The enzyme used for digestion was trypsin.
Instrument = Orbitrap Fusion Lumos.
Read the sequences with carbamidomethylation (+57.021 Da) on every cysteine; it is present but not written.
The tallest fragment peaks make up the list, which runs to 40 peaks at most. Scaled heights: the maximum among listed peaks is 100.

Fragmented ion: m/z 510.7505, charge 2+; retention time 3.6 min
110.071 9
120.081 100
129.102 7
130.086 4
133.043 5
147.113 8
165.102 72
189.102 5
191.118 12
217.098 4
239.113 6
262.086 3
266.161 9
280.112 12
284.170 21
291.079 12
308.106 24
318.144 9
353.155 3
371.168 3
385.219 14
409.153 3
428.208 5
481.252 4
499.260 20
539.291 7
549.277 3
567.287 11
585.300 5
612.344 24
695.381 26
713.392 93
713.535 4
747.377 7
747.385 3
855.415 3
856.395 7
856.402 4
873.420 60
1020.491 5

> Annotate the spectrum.
147.113 (y1); 284.170 (y2); 385.219 (y3); 499.260 (y4); 612.344 (y5); 713.392 (y6); 873.420 (y7); 308.106 (b2); 409.153 (b3); 129.102 (y1-H2O); 130.086 (y1-NH3); 266.161 (y2-H2O); 481.252 (y4-H2O); 695.381 (y6-H2O); 855.415 (y7-H2O); 856.395 (y7-NH3); 428.208 (y7-H2O^2); 280.112 (a2); 1020.491 (parent); 239.113 (int. TH); 262.086 (int. CT); 353.155 (int. NTH); 110.071 (immonium H); 120.081 (immonium F); 133.043 (immonium C(cam))

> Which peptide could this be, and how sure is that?
FCTLNTHK
Match probability: 99%
Other contenders: none found

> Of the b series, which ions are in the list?
b2 and b3.